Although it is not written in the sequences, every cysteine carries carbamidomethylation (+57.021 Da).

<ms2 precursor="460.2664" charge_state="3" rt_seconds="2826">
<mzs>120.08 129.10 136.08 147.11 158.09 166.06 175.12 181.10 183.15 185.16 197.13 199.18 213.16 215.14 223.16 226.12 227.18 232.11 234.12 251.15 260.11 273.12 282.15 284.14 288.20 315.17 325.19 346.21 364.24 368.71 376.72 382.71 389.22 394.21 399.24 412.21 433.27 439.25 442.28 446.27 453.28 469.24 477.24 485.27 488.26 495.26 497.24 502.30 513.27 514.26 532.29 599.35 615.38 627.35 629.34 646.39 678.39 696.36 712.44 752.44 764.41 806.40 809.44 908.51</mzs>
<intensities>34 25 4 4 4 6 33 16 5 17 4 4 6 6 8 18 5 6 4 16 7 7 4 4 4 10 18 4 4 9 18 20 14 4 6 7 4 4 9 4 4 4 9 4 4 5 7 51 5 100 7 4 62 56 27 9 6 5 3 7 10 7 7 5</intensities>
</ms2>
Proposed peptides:
1. RIEDIHLLVDR - 0.99
Mods: none | Elemental formula: C60H103N19O18 | Precursor error: +3.3 ppm | Intensity explained: 59% | Bonds covered: 7 of 10 | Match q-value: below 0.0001 | Protein: Autotaxin (ENPP2, A0A6J2B3C0) | Taxon: Zalophus californianus | Order taken from the database: R1-E3, V9-D10
Matched peaks: 514.26 -> b4; 615.38 -> y5; 627.35 -> b5; 502.30 -> y4; 175.12 -> y1; 382.71 -> b6^2+; 376.72 -> y6^2+; 185.16 -> int LV-CO; 251.15 -> int IH; 389.22 -> y3; 764.41 -> b6; 223.16 -> int IH-CO; 497.24 -> b4-NH3; 273.12 -> y2-NH3; 752.44 -> y6; 213.16 -> int LV; 399.24 -> b3; 227.18 -> int LL; 158.09 -> y1-NH3; 364.24 -> int IHL; 433.27 -> y7^2+; 199.18 -> int LL-CO; 485.27 -> y4-NH3; 439.25 -> b7^2+; 599.35 -> a5

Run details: The biological source of the sample is Zalophus californianus. Sample conditions: material: cerebrospinal fluid; setting: stranded animals in rehabilitation, collected post-mortem. enzyme=trypsin. Spectra from Orbitrap Fusion Lumos.